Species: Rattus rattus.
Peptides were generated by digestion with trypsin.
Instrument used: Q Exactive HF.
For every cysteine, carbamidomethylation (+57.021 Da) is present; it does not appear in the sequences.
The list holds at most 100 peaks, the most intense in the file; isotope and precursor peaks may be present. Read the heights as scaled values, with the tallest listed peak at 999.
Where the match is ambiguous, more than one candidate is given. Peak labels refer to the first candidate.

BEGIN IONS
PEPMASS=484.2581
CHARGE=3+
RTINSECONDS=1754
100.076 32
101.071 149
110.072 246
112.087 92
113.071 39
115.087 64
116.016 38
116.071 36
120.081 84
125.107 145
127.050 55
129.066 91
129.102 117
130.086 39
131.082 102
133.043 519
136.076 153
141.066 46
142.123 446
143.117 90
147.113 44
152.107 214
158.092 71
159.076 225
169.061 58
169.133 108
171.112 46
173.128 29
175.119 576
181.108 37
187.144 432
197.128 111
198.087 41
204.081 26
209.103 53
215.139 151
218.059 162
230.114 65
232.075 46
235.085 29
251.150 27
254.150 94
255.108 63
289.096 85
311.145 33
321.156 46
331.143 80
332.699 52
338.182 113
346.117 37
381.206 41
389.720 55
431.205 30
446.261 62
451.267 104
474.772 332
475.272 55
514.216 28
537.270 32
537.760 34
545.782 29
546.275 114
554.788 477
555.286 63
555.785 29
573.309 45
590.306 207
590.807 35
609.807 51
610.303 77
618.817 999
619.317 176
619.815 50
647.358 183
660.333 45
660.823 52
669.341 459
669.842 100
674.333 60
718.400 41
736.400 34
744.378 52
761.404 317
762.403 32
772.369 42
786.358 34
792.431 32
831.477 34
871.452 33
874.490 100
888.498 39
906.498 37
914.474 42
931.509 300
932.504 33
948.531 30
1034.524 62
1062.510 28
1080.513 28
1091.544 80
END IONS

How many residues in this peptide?
Peptide length = 13 residues.

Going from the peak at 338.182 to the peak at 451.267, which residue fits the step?
Observed 113.085, residue mass 113.084, matched to leucine or isoleucine (L/I).

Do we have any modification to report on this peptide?
No modification to report.

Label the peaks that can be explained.
175.119: y1 +R, 338.182: y2 +Y, 451.267: y3 +I, 332.699: y5^2+ +GR, 389.720: y6^2+ +N, 446.261: y7^2+ +L, 948.531: y8 +G, 474.772: y8^2+, 554.788: y9^2+ +C, 590.306: y10^2+ +A, 618.817: y11^2+ +G, 669.341: y12^2+ +T, 215.139: b2 +LT, 158.092: y1-NH3, 321.156: y2-NH3, 647.358: y5-NH3, 761.404: y6-NH3, 381.206: y6-NH3^2+, 874.490: y7-NH3, 931.509: y8-NH3, 1091.544: y9-NH3, 546.275: y9-NH3^2+, 610.303: y11-NH3^2+, 660.333: y12-H2O^2+, 660.823: y12-NH3^2+, 197.128: b2-H2O, 254.150: b3-H2O, 187.144: a2, 101.071: internal GA-CO, 129.066: internal GA, 131.082: internal TG-CO, 141.066: internal TG-H2O, 143.117: internal GL-CO, 159.076: internal TG, 171.112: internal GL, 204.081: internal AC-CO, 218.059: internal CG, 230.114: internal TGA, 232.075: internal AC, 289.096: internal GAC, 331.143: internal CGL, 346.117: internal GACG, 112.087: immonium R-NH3, 133.043: immonium C(cam), 136.076: immonium Y, 475.272: y8^2+ iso1, 555.286: y9^2+ iso1, 555.785: y9^2+ iso2, 590.807: y10^2+ iso1, 619.317: y11^2+ iso1, 619.815: y11^2+ iso2, 669.842: y12^2+ iso1, 762.403: y6-NH3 iso1

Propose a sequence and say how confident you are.
1) LTGACGLNGRIYR (99%)

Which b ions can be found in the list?
b2.